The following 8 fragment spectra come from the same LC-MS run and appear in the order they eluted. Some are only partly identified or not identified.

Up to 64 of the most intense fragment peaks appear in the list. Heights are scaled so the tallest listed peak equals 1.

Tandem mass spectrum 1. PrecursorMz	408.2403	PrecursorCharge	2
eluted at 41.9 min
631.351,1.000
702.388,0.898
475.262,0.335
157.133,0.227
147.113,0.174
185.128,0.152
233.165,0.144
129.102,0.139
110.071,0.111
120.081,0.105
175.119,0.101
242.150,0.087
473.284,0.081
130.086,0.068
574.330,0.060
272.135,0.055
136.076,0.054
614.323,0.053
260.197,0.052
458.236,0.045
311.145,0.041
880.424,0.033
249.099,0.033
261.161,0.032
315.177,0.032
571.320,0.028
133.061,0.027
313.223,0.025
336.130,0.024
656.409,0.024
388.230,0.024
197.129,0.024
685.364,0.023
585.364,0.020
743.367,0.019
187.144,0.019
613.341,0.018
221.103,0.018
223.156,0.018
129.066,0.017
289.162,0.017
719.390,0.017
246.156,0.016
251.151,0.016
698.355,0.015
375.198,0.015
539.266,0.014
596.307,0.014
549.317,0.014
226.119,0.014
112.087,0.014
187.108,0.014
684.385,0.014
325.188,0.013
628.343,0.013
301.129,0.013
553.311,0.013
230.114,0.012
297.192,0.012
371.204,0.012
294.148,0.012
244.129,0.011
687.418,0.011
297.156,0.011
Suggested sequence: IAGVSVNR (confident, 98%)
Modified residues: none
Chemical formula: C34H62N12O11
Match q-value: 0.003
Fragment assignments:
  112.087 imm R-NH3
  129.066 internal-AG
  157.133 a2+
  175.119 y1+
  185.128 b2+
  187.108 internal-VS
  226.119 internal-GVS-H2O
  242.150 b3+
  244.129 internal-GVS
  272.135 y2-NH3+
  289.162 y2+
  371.204 y3-NH3+
  388.230 y3+
  458.236 y4-NH3+
  475.262 y4+
  574.330 y5+
  613.341 y6-H2O+
  614.323 y6-NH3+
  631.351 y6+
  684.385 y7-H2O+
  685.364 y7-NH3+
  702.388 y7+

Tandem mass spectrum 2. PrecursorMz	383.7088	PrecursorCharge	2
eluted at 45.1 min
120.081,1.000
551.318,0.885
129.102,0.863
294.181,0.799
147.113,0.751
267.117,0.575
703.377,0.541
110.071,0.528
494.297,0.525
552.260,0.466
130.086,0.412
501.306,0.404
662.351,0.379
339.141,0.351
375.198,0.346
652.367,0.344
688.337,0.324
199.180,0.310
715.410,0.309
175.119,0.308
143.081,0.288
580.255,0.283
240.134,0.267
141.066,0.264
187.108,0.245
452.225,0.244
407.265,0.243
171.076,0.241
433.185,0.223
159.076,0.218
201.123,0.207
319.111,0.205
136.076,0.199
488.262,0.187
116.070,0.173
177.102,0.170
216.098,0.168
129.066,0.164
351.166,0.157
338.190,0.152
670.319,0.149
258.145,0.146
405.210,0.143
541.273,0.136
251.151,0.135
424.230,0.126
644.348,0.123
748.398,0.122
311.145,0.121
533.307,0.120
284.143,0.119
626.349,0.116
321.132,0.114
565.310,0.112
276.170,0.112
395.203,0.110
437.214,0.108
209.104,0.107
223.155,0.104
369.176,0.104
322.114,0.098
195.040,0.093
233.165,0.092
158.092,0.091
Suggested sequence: NTGSLFK (confident, 98%)
Modified residues: none
Chemical formula: C34H55N9O11
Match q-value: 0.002
Fragment assignments:
  120.081 imm F
  129.102 y1-H2O+
  130.086 y1-NH3+
  147.113 y1+
  216.098 b2+
  240.134 internal-GSL-H2O
  258.145 internal-GSL
  276.170 y2-H2O+
  294.181 y2+
  375.198 parent-NH3++
  405.210 internal-GSLF
  407.265 y3+
  494.297 y4+
  533.307 y5-H2O+
  551.318 y5+
  652.367 y6+

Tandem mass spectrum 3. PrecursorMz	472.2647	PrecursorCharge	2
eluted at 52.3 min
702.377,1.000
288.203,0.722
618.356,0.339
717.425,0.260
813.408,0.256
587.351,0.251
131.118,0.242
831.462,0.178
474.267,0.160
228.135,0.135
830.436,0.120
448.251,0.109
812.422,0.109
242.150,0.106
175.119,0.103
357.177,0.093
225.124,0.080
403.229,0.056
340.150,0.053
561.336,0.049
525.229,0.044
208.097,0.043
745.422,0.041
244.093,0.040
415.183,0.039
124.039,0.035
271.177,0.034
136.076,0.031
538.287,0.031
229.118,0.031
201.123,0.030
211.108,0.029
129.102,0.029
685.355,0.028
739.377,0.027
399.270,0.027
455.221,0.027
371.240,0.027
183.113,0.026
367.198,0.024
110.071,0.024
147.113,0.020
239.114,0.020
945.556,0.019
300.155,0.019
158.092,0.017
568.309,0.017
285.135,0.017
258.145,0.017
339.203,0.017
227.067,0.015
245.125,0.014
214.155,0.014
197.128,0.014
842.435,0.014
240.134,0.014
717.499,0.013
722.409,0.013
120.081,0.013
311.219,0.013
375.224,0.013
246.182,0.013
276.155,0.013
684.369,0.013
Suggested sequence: LQDLADIR (confident, 99%)
Modified residues: none
Chemical formula: C40H70N12O14
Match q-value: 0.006
Fragment assignments:
  158.092 y1-NH3+
  175.119 y1+
  201.123 internal-DL-CO
  214.155 a2+
  225.124 b2-NH3+
  229.118 internal-DL
  242.150 b2+
  244.093 internal-QD
  271.177 y2-NH3+
  288.203 y2+
  300.155 internal-DLA
  340.150 b3-NH3+
  357.177 b3+
  403.229 y3+
  415.183 internal-DLAD
  474.267 y4+
  587.351 y5+
  684.369 y6-H2O+
  685.355 y6-NH3+
  702.377 y6+
  812.422 y7-H2O+
  813.408 y7-NH3+
  830.436 y7+

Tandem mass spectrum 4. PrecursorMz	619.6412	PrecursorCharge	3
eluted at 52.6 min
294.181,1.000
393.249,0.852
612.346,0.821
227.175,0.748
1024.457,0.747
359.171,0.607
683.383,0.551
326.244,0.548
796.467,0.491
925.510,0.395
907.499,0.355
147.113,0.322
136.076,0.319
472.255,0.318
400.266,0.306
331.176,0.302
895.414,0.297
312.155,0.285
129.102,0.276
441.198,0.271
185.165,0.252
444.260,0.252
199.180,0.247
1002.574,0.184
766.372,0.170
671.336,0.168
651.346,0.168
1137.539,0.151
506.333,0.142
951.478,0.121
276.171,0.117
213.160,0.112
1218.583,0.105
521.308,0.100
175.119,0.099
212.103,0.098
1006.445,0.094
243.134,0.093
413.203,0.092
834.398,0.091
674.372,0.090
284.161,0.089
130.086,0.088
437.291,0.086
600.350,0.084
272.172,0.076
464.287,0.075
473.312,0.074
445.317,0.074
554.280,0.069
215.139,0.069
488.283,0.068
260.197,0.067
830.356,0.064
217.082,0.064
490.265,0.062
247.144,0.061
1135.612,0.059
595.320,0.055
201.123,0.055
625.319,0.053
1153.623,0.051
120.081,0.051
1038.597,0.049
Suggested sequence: unknown

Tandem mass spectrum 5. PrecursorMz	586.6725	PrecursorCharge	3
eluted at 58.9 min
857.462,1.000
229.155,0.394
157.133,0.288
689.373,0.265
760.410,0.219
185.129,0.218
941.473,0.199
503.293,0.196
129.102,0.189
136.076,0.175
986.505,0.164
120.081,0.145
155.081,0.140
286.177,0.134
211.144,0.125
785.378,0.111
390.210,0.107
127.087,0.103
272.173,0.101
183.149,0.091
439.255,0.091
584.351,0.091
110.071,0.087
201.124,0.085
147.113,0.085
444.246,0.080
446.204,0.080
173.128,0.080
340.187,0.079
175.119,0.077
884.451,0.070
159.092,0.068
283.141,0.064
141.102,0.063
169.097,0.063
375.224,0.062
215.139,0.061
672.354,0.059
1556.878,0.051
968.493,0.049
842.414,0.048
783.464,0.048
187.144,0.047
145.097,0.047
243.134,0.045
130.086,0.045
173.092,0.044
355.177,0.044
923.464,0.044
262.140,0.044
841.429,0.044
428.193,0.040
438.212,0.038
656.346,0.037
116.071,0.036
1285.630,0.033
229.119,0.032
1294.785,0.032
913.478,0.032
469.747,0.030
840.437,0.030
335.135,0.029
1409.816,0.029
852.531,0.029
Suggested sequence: no reliable match

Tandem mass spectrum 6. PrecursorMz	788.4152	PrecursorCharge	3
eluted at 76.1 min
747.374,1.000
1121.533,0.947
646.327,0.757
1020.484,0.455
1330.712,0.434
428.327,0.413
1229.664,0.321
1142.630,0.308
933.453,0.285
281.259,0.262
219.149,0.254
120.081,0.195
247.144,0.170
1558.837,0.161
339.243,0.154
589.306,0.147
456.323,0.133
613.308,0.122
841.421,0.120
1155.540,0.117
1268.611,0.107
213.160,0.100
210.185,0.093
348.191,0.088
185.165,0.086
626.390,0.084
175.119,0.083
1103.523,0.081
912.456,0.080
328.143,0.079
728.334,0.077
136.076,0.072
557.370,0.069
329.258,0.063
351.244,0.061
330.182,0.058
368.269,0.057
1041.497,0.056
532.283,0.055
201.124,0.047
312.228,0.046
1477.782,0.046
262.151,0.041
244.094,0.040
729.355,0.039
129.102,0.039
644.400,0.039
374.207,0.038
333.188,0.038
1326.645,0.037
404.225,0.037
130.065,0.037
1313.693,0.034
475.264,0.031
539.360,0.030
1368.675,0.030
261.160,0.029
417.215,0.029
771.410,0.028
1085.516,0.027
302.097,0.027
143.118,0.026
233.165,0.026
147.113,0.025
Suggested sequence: VIVLGEDLAGAGINEALDYFQR (probable, 90%)
Modified residues: none
Chemical formula: C106H167N27O34
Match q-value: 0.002
Fragment assignments:
  120.081 imm F
  136.076 imm Y
  175.119 y1+
  185.165 a2+
  213.160 b2+
  312.228 b3+
  613.308 y4+
  728.334 y5+
  841.421 y6+
  912.456 y7+
  1041.497 y8+
  1155.540 y9+

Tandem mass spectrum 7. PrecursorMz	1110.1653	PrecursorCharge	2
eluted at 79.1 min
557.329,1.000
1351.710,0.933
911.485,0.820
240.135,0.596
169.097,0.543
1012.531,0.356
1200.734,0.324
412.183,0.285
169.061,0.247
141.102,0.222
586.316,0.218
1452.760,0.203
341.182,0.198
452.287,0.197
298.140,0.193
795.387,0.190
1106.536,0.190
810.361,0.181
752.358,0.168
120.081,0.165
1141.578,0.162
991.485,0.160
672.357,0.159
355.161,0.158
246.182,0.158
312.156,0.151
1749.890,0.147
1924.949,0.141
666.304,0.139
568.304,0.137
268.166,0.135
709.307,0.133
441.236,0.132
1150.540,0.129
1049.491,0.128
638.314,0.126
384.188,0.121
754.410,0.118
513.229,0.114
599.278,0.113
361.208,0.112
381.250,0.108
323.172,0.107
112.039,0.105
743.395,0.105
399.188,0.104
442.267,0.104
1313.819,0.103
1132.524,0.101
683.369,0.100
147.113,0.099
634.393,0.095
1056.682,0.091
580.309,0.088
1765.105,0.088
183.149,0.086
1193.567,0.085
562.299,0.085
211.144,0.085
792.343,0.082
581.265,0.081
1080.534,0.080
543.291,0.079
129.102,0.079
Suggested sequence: (pyro)-QMIVPGLLAIGSPILVGFLLGK (possible, 60%)
Fragment assignments:
  112.039 b1+
  120.081 imm F
  129.102 y1-H2O+
  147.113 y1+
  634.393 y6+
  1056.682 y10+
  1200.734 y12+
  1313.819 y13+
  1765.105 y18+

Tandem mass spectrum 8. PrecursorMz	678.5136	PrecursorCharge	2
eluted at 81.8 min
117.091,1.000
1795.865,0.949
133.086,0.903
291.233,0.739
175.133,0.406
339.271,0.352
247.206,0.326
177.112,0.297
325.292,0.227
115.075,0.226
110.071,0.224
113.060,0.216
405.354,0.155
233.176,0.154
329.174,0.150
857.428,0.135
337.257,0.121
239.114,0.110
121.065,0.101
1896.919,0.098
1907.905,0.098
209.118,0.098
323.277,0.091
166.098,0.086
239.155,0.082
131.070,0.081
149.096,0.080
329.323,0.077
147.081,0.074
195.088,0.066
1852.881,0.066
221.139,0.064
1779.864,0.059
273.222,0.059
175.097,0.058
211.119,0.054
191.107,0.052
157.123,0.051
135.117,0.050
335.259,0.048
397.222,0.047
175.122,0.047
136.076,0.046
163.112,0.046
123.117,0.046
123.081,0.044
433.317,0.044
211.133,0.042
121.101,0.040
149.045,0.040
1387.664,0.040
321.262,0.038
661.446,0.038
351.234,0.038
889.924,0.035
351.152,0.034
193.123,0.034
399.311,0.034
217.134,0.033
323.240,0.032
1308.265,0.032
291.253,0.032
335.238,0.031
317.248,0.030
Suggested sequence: unassigned

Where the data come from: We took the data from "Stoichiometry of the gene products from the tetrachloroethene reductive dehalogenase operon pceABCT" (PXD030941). Protein digestion was performed with trypsin. The mass spectrometer used for acquisition was Orbitrap Exploris 480.